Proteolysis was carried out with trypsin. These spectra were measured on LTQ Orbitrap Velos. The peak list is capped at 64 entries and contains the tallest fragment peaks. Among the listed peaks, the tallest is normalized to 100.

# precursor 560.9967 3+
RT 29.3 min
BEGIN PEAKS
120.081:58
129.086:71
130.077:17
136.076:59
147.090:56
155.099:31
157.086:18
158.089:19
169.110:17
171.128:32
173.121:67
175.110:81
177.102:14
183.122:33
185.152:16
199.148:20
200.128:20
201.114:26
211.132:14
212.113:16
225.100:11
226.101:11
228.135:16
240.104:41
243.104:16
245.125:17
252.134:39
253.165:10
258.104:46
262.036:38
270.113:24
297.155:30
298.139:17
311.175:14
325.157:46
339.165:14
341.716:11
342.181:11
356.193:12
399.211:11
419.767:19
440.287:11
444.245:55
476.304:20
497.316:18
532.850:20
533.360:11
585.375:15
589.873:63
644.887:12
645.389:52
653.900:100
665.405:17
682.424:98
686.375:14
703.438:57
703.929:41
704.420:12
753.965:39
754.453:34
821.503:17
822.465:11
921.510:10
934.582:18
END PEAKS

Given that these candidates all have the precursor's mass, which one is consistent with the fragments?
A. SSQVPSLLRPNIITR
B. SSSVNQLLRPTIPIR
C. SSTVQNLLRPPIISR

Answer: C, SSTVQNLLRPPIISR. Looking at matched b and y ions, we get 1 for A, 1 for B and 10 for C.

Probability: 99%
Explained peaks: 585.375 (y5); 682.424 (y6); 341.716 (y6 2+); 419.767 (y7 2+); 476.304 (y8 2+); 532.850 (y9 2+); 589.873 (y10 2+); 653.900 (y11 2+); 703.438 (y12 2+); 753.965 (y13 2+); 245.125 (y2-NH3); 665.405 (y6-NH3); 821.503 (y7-NH3); 934.582 (y8-NH3); 645.389 (y11-NH3 2+); 258.104 (b3-H2O); 356.193 (int QNL); 497.316 (int NLLR)